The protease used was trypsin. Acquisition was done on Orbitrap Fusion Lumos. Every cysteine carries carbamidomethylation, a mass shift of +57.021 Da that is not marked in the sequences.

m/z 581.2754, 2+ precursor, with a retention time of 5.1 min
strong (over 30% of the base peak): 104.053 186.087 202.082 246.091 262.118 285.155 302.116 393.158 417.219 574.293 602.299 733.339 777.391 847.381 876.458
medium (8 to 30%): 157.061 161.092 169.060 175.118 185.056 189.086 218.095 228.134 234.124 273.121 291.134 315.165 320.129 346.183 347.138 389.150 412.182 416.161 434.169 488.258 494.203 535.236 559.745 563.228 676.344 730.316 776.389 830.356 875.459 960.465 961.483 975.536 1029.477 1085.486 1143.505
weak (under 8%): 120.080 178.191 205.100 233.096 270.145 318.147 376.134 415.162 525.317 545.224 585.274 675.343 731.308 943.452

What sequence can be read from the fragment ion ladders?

With a charge of 2+, the precursor at m/z 581.2754 amounts to 1160.536 Da as a neutral molecule.

Here is the y series, read from the C-terminus and starting from water plus a proton (19.018):
y1 175.118: +156.100 = R
y3 346.183: +171.065 = a gap that may be G + N (this step gives no order)
y4 417.219: +71.036 = A
y5 488.258: +71.039 = A
y6 602.299: +114.041 = N
y7 733.339: +131.040 = M
y8 847.381: +114.042 = N
y9 960.465: +113.084 = L/I
Delta mass, final y ion to intact peptide (MH+): 201.08 = a gap that may be N + S (this step gives no order)

b fragments, read from the N-terminus, starting with one proton (1.007):
b2 202.082: +201.075 = a gap that may be N + S (this step gives no order)
b3 315.165: +113.083 = L/I

From these steps alone: [gap 201.075]LNMNAA[gap 171.065]R. Each L may be isoleucine.

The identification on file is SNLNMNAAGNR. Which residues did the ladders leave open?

201.075: SN, 201.075 by calculation
171.065: GN, 171.064 by calculation
The whole peptide comes to 1160.536 Da, against 1160.536 measured.

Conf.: 99%
Peak annotations: {"175.118": "y1", "346.183": "y3", "417.219": "y4", "488.258": "y5", "602.299": "y6", "733.339": "y7", "847.381": "y8", "960.465": "y9", "202.082": "b2", "315.165": "b3", "585.274": "y6-NH3", "830.356": "y8-NH3", "185.056": "b2-NH3", "412.182": "b4-NH3", "104.053": "imm(M)"}
Further peaks fit a co-eluting peptide: ANVVTTPSTNR (2+), giving b2 186.087, b3 285.155, y5 574.293, y6 675.343, y7 776.389, y8 875.459